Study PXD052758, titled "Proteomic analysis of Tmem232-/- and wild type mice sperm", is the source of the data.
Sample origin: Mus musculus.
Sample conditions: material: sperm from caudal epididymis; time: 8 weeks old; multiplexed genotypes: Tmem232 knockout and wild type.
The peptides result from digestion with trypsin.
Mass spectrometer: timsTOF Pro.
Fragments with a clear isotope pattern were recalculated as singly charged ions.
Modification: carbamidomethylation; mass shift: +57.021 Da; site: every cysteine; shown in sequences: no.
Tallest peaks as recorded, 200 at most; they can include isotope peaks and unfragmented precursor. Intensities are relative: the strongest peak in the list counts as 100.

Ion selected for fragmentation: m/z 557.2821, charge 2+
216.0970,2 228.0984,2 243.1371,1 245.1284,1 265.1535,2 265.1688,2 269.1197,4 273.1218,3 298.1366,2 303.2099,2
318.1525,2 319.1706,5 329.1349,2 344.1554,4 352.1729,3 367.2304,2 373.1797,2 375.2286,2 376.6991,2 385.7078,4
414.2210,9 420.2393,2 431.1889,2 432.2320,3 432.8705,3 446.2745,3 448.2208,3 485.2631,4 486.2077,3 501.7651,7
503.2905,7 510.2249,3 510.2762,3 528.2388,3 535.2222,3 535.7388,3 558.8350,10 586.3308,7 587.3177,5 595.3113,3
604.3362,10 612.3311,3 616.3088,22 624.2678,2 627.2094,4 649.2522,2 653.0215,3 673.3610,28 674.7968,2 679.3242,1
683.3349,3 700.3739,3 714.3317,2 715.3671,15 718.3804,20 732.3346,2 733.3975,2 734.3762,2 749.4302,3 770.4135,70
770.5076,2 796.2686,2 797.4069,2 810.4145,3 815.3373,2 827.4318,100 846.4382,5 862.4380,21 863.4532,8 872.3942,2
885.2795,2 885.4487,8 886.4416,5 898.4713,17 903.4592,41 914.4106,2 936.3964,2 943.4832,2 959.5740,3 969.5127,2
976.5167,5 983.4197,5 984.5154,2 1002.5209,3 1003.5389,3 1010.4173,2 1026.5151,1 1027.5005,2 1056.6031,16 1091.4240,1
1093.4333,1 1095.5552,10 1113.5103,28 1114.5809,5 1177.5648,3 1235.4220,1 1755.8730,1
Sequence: SGAAGPSGPIGSR
Certainty: very high
Alternatives: none in contention
Cleavages seen: 8 of 12
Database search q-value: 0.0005
Protein's organism: Mus musculus
Peptide ends: one end was not made by the enzyme
Interpreted peaks: 216.0970 [b_3], 269.1197 [b_4-H2O], 319.1706 [y_3], 344.1554 [b_5], 376.6991 [y_8-H2O²⁺], 385.7078 [y_8²⁺], 414.2210 [y_9²⁺], 485.2631 [y_11²⁺], 510.2249 [b_7-H2O], 528.2388 [b_7], 586.3308 [y_6], 673.3610 [y_7], 770.4135 [y_8], 810.4145 [y_9-NH3], 827.4318 [y_9], 898.4713 [y_10], 969.5127 [y_11], 1026.5151 [y_12]